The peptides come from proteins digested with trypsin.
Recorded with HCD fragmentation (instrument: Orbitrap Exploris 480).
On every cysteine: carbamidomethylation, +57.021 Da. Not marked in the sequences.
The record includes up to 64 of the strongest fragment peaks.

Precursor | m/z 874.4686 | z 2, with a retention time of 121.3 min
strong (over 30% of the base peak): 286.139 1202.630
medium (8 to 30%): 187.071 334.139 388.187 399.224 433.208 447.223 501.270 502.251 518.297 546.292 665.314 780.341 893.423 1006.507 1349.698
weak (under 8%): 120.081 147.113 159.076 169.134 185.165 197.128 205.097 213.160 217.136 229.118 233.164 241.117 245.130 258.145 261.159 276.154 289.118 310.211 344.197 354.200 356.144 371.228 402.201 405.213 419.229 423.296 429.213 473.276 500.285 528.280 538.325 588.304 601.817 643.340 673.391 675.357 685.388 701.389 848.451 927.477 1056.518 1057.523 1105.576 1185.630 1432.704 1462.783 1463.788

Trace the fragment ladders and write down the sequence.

The uncharged mass of the precursor at m/z 874.4686 (2+) is 1746.923 Da.

y ladder, starting at 19.018 for water plus a proton, read from the C-terminus:
y1 147.113: +128.095 = K
y2 276.154: +129.041 = E
y4 502.251: +226.097 = a gap, perhaps E + P
y5 665.314: +163.063 = Y
y6 780.341: +115.027 = D
y7 893.423: +113.082 = L/I
y8 1006.507: +113.084 = L/I
y9 1105.576: +99.069 = V
y10 1202.630: +97.054 = P
y11 1349.698: +147.068 = F
y12 1462.783: +113.085 = L/I
How far from the last y ion to MH+? 285.15 = a gap, perhaps E + R, or V + W

The b series is read from the N-terminus and starts from a proton (1.007):
b ion 187.071: +186.064 = a gap, perhaps W, or A + D, or E + G
b ion 286.139: +99.068 = V
b ion 399.224: +113.085 = L/I
b ion 546.292: +147.068 = F
b ion 643.340: +97.048 = P

That gives [186.064 Da]VLFPVLLDY[226.097 Da]EK; these steps do not settle the rest. Any L could be I.

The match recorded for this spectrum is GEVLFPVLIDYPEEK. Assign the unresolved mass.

GE weighs 186.064, for the gap of 186.064.
PE weighs 226.095, for the gap of 226.097.
Calculated mass 1746.908 Da; observed 1746.923 Da.

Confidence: probable, 90%
Peaks accounted for: 147.113 = y1, 276.154 = y2, 502.251 = y4, 665.314 = y5, 780.341 = y6, 893.423 = y7, 1006.507 = y8, 1105.576 = y9, 1202.630 = y10, 601.817 = y10²⁺, 1349.698 = y11, 675.357 = y11²⁺, 1462.783 = y12, 187.071 = b2, 286.139 = b3, 399.224 = b4, 546.292 = b5, 643.340 = b6, 528.280 = b5-H2O, 159.076 = a2, 258.145 = a3, 371.228 = a4, 518.297 = a5, 169.134 = internal PV-CO, 185.165 = internal VL-CO, 197.128 = internal PV, 213.160 = internal VL, 229.118 = internal EV, 233.164 = internal LF-CO, 245.130 = internal FP, 261.159 = internal LF, 310.211 = internal PVL, 344.197 = internal FPV, 356.144 = internal PEE, 423.296 = internal PVLI, 538.325 = internal PVLID, 701.389 = internal PVLIDY, 120.081 = imm F, 1463.788 = y12+i